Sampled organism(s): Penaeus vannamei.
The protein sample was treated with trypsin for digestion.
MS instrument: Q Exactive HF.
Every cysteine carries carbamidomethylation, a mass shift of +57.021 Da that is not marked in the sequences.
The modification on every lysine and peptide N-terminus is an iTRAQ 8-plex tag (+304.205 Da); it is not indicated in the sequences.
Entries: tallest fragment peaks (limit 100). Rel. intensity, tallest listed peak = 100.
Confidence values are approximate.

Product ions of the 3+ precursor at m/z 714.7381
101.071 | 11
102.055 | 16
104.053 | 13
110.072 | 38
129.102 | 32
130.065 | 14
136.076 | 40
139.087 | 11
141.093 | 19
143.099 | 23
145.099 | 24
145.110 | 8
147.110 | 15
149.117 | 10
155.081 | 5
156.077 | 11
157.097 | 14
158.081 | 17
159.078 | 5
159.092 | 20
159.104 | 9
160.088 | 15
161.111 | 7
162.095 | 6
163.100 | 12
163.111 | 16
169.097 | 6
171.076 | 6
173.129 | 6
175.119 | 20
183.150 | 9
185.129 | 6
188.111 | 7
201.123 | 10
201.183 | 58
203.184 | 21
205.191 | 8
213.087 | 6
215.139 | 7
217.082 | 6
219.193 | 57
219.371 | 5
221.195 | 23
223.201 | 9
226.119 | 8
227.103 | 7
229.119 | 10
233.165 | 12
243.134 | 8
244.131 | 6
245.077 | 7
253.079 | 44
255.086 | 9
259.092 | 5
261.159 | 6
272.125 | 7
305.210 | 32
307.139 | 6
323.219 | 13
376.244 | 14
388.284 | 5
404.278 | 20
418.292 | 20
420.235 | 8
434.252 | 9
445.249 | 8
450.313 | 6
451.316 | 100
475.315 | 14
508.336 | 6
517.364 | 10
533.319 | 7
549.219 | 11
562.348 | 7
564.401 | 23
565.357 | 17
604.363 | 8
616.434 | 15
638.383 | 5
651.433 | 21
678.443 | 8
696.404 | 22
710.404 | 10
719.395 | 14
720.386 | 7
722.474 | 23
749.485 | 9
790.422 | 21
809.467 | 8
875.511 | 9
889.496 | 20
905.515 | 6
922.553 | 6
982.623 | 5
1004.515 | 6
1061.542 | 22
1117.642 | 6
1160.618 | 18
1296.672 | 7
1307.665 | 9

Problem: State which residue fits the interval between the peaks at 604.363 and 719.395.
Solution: The residue mass of aspartate (D) is 115.027, which matches the gap of 115.032.

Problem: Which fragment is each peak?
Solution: y_1 +K 451.316, y_2 +L 564.401, y_3 +S 651.433, y_4 +A 722.474, y_6 +FI 982.623, b_1 +A 376.244, b_2 +V 475.315, b_3 +E 604.363, b_4 +D 719.395, b_5 +A 790.422, b_6 +V 889.496, b_7 +N(deam) 1004.515, b_8 +G 1061.542, b_9 +V 1160.618, b_10 +F 1307.665, internal VN(deam)G 272.125, E immonium 102.055, whole tag 305.210

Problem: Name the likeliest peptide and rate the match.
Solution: AVEDAVN(deam)GVFIASLK
Match probability: 0.90

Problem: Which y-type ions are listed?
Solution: y1, y2, y3, y4 and y6.